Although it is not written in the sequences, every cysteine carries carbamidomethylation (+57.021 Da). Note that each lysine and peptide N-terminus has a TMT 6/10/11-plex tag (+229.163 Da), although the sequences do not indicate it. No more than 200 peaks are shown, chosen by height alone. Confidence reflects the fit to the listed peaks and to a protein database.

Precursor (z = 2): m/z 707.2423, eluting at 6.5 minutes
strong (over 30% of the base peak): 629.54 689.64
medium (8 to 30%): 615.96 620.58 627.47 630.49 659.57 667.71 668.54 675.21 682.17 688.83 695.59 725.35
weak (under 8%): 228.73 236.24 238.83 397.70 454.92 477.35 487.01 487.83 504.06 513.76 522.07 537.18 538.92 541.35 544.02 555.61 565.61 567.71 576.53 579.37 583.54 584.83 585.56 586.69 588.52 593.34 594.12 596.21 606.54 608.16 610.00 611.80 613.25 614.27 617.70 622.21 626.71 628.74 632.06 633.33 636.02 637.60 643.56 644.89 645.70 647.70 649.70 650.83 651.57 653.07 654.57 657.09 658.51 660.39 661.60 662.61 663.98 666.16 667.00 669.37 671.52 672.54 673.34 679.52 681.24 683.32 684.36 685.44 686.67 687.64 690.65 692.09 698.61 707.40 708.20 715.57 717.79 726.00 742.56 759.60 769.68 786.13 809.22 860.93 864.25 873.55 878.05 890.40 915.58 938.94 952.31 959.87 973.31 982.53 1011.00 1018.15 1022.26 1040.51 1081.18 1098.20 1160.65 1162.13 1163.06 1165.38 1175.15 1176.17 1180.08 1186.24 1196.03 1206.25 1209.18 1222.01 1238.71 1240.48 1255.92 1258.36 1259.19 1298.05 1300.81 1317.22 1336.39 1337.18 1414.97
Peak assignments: none
Candidates, best first: no peptide assigned
Measured neutral mass: 1412.470 Da

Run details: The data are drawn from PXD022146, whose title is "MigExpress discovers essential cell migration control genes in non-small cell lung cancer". The sample under study is from Homo sapiens. Proteomes of 54 non-small cell lung cancer cell lines, classed by measured migration speed, were profiled to find genes whose expression differs between fast- and slow-migrating cells. Cell lines were multiplexed with TMT10plex together with a pooled reference, and each plex was fractionated before LC-MS. Sample details: material: cultured cells (cell lysate); medium: RPMI with 10% FBS. Protein digestion was performed with trypsin. The instrument was Orbitrap Fusion Lumos, and the fragmentation method was CID. Fragment m/z values are accurate only to about 0.5.